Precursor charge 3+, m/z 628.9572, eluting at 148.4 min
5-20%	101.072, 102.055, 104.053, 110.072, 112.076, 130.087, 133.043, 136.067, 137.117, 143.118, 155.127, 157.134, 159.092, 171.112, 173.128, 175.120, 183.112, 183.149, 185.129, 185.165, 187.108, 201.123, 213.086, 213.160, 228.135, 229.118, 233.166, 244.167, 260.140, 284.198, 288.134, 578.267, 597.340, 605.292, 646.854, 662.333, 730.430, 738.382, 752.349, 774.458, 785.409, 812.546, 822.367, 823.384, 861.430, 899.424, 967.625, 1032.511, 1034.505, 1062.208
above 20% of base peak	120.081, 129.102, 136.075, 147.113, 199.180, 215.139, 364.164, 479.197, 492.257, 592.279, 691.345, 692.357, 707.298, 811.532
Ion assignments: 147.113 [y1], 364.164 [y3], 592.279 [y5], 691.345 [y6], 479.197 [b4], 578.267 [b5], 707.298 [b6], 129.102 [y1-H2O], 130.087 [y1-NH3], 101.072 [imm Q], 102.055 [imm E], 104.053 [imm M], 133.043 [imm C(cam)]
Leading candidate: MVTM[+15.9949]VEIDQMVIDGC[+57.0215]K - 0.65; M[+15.9949]VTMVEIDQMVIDGC[+57.0215]K - 0.20

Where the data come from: Taxon: Homo sapiens. Sample details: material: prostate tissue, FFPE radical prostatectomy; extract: whole cell protein extract, FASP digest; method: super-SILAC spike-in, SAX fractionation, Q Exactive. The proteins underwent trypsin digestion. Precursor fragmentation: HCD.